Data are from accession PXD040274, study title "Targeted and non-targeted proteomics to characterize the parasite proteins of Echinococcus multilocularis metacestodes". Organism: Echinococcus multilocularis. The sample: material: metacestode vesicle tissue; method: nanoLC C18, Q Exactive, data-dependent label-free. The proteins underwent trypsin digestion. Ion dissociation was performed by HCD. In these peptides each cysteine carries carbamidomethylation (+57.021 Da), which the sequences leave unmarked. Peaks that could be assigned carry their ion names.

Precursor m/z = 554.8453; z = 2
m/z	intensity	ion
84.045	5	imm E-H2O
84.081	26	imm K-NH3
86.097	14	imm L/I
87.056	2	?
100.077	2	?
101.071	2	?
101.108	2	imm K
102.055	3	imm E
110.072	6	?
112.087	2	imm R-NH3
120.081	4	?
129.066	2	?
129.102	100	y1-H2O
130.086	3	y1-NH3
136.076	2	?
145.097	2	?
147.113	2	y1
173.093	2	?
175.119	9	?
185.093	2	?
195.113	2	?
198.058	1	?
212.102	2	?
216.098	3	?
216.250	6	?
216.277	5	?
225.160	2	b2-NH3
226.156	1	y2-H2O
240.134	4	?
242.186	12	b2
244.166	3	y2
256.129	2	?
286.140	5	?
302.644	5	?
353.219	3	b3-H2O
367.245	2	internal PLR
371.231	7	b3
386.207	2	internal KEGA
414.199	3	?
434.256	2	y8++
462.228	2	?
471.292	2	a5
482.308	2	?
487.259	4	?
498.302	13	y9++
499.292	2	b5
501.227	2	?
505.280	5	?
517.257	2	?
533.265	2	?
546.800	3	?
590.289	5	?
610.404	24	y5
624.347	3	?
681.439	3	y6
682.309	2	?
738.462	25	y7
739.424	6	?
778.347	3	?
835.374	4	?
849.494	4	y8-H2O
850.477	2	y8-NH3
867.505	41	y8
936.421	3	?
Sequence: LKEGAPLRPK - 99%
Modifications: none; Theoretical neutral mass: 1107.6764 Da; Mass error: -0.3 ppm; Backbone bonds with an ion: 7 of 9; Organism: Echinococcus multilocularis; Precursor neutral mass: 1107.676 Da